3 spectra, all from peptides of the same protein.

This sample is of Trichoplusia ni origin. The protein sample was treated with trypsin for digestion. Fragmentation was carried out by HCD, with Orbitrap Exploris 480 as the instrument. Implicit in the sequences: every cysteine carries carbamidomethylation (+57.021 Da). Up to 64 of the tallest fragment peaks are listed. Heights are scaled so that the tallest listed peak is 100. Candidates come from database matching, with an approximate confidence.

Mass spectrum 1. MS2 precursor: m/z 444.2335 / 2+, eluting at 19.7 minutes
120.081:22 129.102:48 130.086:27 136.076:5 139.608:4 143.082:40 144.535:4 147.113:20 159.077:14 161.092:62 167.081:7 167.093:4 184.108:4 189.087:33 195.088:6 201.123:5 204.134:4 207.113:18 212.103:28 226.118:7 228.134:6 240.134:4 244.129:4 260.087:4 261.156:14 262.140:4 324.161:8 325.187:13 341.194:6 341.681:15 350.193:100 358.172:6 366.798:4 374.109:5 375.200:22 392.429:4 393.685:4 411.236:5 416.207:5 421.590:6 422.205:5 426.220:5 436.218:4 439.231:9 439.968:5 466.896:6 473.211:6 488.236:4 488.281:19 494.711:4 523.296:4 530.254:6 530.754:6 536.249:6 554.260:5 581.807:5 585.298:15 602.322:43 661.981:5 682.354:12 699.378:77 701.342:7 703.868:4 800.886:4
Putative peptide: STPNLNNK
Certainty: very high
Alternative assignments: -
Assignments:
| m/z | ion |
|---|---|
| 129.102 | y(1)-H2O |
| 130.086 | y(1)-NH3 |
| 147.113 | y(1) |
| 161.092 | a(2) |
| 184.108 | int PN-CO |
| 189.087 | b(2) |
| 212.103 | int PN |
| 228.134 | int NL |
| 244.129 | y(2)-NH3 |
| 261.156 | y(2) |
| 325.187 | int PNL |
| 341.681 | y(6)-NH3++ |
| 350.193 | y(6)++ |
| 358.172 | y(3)-NH3 |
| 375.200 | y(3) |
| 439.231 | int PNLN |
| 488.281 | y(4) |
| 585.298 | y(5)-NH3 |
| 602.322 | y(5) |
| 682.354 | y(6)-NH3 |
| 699.378 | y(6) |

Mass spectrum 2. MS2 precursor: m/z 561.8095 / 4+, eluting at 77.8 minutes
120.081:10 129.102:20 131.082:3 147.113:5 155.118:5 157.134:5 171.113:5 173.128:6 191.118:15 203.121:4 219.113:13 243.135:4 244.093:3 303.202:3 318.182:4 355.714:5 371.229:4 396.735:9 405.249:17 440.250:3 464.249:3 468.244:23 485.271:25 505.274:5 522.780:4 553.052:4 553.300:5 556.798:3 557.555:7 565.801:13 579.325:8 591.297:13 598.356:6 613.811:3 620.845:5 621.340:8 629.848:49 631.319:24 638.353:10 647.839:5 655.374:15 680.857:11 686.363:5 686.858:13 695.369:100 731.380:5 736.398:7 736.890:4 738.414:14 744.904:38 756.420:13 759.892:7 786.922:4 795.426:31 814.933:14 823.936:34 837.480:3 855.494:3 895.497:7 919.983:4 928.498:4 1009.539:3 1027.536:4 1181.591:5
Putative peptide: KLENLGTVMTLYSRRTFSK
Certainty: very high
Alternative assignments: -
Assignments:
| m/z | ion |
|---|---|
| 120.081 | Imm-F |
| 129.102 | y(1)-H2O |
| 147.113 | y(1) |
| 171.113 | int LG |
| 243.135 | int LE |
| 244.093 | int EN |
| 371.229 | b(3) |
| 464.249 | y(4)-H2O |
| 468.244 | b(4)-NH3 |
| 485.271 | b(4) |
| 522.780 | y(8)++ |
| 557.555 | parent-NH3++++ |
| 579.325 | y(9)++ |
| 598.356 | b(5) |
| 620.845 | y(10)-H2O++ |
| 621.340 | y(5)-NH3 |
| 629.848 | y(10)++ |
| 655.374 | b(6) |
| 686.363 | y(11)-H2O++ |
| 686.858 | y(11)-NH3++ |
| 695.369 | y(11)++ |
| 738.414 | b(7)-H2O |
| 744.904 | y(12)++ |
| 756.420 | b(7) |
| 795.426 | y(13)++ |
| 814.933 | y(14)-H2O++ |
| 823.936 | y(14)++ |
| 837.480 | b(8)-H2O |
| 855.494 | b(8) |
| 928.498 | y(16)-H2O++ |
| 1027.536 | y(8)-NH3 |

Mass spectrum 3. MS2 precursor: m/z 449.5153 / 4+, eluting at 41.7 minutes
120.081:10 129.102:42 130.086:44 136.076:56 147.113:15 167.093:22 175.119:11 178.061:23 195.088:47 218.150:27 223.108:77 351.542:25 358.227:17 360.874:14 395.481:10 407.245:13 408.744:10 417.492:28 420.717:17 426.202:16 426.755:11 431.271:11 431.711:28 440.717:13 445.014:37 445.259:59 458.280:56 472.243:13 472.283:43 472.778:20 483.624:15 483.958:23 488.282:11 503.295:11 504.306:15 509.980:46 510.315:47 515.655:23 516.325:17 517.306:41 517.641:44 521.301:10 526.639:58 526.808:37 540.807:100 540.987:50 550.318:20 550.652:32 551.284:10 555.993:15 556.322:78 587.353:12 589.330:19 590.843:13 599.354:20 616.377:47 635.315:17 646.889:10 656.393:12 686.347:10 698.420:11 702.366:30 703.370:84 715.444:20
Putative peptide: SYPRRLAVHVLREAK
Certainty: very high
Alternative assignments: -
Assignments:
| m/z | ion |
|---|---|
| 129.102 | y(1)-H2O |
| 130.086 | y(1)-NH3 |
| 136.076 | Imm-Y |
| 147.113 | y(1) |
| 218.150 | y(2) |
| 223.108 | a(2) |
| 358.227 | y(6)++ |
| 360.874 | b(9)+++ |
| 426.755 | y(7)++ |
| 431.271 | y(11)+++ |
| 445.014 | parent-H2O++++ |
| 445.259 | parent-NH3++++ |
| 483.624 | b(12)+++ |
| 483.958 | b(12)+++ iso1 |
| 503.295 | y(4) |
| 515.655 | y(13)+++ |
| 526.639 | b(13)+++ |
| 540.807 | b(9)++ |
| 550.318 | b(14)+++ |
| 550.652 | b(14)+++ iso1 |
| 599.354 | y(5)-NH3 |
| 616.377 | y(5) |
| 646.889 | b(11)++ |
| 698.420 | y(6)-NH3 |
| 715.444 | y(6) |

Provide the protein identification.
Protein furry isoform X1 (LOC113504291, A0A7E5WQ86).